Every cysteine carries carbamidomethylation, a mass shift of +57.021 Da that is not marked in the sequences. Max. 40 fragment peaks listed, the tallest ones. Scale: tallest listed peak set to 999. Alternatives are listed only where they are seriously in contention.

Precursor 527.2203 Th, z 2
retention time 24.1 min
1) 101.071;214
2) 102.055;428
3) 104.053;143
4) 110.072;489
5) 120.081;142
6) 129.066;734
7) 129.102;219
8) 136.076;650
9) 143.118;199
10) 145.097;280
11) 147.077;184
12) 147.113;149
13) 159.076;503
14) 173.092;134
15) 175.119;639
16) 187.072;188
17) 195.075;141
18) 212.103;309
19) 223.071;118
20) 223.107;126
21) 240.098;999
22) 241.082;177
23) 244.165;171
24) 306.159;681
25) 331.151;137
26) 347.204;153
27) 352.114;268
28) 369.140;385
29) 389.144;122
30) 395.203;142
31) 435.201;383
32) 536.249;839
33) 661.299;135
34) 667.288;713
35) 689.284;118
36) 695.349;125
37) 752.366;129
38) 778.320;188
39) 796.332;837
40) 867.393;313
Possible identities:
  EQEMTEMR 99%
Modified residues: none
Calculated monoisotopic mass: 1052.4267 Da
Precursor error: -0.6 ppm
Intensity explained: 51%
Cleavages seen: 6 of 7
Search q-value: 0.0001
Protein's organism: Homo sapiens
Observed mass: 1052.426 Da
What each peak is: y1 (175.119); y2 (306.159); y3 (435.201); y4 (536.249); y5 (667.288); y6 (796.332); y6-H2O (778.320); b2-H2O (240.098); b2-NH3 (241.082); b3-H2O (369.140); a1 (102.055); imm. Q (101.071); imm. M (104.053)

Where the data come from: The sample was obtained from Homo sapiens. Conditions of this sample: material: tumor tissue; clinical group: adamantinomatous craniopharyngioma. Protease used: trypsin. MS/MS on Q Exactive Plus, fragmentation by HCD.